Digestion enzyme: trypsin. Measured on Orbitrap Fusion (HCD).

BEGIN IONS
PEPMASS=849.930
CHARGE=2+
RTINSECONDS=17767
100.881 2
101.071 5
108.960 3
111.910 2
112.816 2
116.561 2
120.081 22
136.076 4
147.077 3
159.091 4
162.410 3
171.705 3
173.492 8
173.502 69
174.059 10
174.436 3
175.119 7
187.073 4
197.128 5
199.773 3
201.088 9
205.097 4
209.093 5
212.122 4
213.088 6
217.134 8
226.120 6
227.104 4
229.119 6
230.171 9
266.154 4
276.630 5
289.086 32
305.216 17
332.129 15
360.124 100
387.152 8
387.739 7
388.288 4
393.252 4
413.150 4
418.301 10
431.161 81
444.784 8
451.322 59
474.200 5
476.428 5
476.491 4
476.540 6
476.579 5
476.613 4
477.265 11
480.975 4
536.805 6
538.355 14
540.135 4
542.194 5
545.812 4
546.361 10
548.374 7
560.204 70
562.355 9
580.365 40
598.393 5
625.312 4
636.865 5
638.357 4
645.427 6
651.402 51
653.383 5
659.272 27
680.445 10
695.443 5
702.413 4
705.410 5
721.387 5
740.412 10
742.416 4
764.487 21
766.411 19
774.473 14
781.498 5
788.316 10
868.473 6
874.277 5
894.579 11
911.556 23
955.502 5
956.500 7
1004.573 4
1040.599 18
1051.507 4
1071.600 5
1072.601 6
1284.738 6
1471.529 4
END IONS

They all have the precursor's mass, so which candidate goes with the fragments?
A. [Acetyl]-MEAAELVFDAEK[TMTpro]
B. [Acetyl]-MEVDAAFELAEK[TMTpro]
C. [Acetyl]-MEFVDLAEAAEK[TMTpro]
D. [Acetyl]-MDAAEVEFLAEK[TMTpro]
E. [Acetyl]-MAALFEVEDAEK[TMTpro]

D - [Acetyl]-MDAAEVEFLAEK[TMTpro]. Matches among the b and y ions: 4 for A, 7 for B, 4 for C, 13 for D and 4 for E.

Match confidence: 99%
Ions assigned:
120.081,F immonium
174.059,b1
187.073,int DA
201.088,int AE
229.119,int EV
289.086,b2
305.216,cleaved tag
332.129,a3
360.124,b3
387.152,int DAAE
413.150,b4-H2O
431.161,b4
451.322,y1
542.194,b5-H2O
560.204,b5
562.355,y2-H2O
580.365,y2
651.402,y3
659.272,b6
764.487,y4
788.316,b7
911.556,y5
1040.599,y6